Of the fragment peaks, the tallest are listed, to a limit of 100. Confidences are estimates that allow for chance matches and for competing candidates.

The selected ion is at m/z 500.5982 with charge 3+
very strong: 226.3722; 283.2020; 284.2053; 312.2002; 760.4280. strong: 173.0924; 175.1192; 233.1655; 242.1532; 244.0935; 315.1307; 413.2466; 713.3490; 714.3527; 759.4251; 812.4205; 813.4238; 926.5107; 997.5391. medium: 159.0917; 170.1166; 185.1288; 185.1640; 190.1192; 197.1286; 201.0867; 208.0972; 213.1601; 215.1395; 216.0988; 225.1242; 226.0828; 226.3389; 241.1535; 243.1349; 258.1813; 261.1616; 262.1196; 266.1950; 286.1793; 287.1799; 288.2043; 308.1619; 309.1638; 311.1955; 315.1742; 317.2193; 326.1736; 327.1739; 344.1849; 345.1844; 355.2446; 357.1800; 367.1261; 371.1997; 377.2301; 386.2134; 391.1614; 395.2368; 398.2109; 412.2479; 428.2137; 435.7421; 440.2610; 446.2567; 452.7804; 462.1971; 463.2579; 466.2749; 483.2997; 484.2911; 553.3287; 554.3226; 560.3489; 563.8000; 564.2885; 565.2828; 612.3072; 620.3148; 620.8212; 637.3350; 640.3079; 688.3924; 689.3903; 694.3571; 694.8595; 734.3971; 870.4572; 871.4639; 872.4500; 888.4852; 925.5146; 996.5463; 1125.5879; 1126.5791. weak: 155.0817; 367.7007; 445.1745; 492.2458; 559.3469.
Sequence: IFNEALVC[+57.0215]HQIR (probable, 90%)
Mods: carbamidomethylation on C8
Molecular formula: C66H106N20O18S
Mass error: +0.9 ppm
Explained intensity: 15%
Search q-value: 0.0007
Source protein: Unconventional myosin-Ib (MYO1B, O43795)
Residues: 606-617
Protein's organism: Homo sapiens
Observed mass: 1498.773 Da
Peptide ends: one end was not made by the enzyme
Residues the ladder does not order: I1-F2, H9-Q10
Ion assignments: a2 233.1655 | y5 713.3490 | y6 812.4205 | y1 175.1192 | y7 925.5146 | y4 553.3287 | y2 288.2043 | b2 261.1616 | y8 996.5463 | y10^2 620.3148 | y7^2 463.2579 | y5^2 357.1800 | y9 1125.5879

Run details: This one is from Homo sapiens. Recorded for this sample: strain: MCF7; material: cells; extract: pan-14-3-3 immunoprecipitation. Proteolysis was carried out with trypsin. The instrument in this experiment was Orbitrap Exploris 480; ions were fragmented by HCD.